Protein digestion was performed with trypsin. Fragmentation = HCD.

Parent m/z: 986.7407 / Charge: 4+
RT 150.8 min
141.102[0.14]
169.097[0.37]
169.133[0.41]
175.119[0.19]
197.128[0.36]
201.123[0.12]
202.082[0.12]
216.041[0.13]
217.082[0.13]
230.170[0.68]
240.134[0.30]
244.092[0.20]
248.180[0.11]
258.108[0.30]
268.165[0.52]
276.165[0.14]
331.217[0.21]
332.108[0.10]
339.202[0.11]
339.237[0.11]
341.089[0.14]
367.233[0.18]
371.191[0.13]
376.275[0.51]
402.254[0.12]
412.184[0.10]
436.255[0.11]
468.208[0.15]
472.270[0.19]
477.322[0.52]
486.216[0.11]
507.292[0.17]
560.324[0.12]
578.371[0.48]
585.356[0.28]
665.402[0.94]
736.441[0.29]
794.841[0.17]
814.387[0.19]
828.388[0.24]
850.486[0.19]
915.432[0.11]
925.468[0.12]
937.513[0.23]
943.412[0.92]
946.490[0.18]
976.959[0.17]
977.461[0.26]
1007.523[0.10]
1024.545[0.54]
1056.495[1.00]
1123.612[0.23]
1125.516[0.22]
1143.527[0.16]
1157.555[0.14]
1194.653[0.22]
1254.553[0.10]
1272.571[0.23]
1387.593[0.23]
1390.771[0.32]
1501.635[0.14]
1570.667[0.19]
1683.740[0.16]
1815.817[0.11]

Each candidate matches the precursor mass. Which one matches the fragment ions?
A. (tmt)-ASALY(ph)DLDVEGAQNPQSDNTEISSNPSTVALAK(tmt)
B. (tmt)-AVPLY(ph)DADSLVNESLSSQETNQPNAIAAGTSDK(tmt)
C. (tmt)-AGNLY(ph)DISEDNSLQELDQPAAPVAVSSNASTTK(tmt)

Best fit: C

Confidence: almost certain, 99%
Peak labels:
- 141.102: internal-PA-CO
- 169.097: internal-PA
- 169.133: internal-PV-CO
- 197.128: internal-PV
- 201.123: internal-IS
- 202.082: internal-NS
- 216.041: imm. Y(ph)
- 217.082: internal-SE
- 230.170: intact tag
- 240.134: internal-PAA
- 244.092: internal-DQ
- 258.108: internal-QE
- 268.165: internal-APV
- 332.108: internal-SED
- 339.202: internal-AAPV
- 367.233: internal-PVAV
- 371.191: internal-LQE
- 376.275: y1
- 412.184: internal-DQPA
- 436.255: internal-PAAPV
- 472.270: b3
- 477.322: y2
- 486.216: internal-QELD
- 507.292: internal-PAAPVA
- 578.371: y3
- 585.356: b4
- 665.402: y4
- 736.441: y5
- 828.388: b5
- 850.486: y6
- 937.513: y7
- 943.412: b6
- 1007.523: y8-NH3
- 1024.545: y8
- 1056.495: b7
- 1123.612: y9
- 1125.516: b8-H2O
- 1143.527: b8
- 1194.653: y10
- 1254.553: b9-H2O
- 1272.571: b9
- 1387.593: b10
- 1390.771: y12
- 1501.635: b11
- 1570.667: b12-H2O
- 1683.740: b13-H2O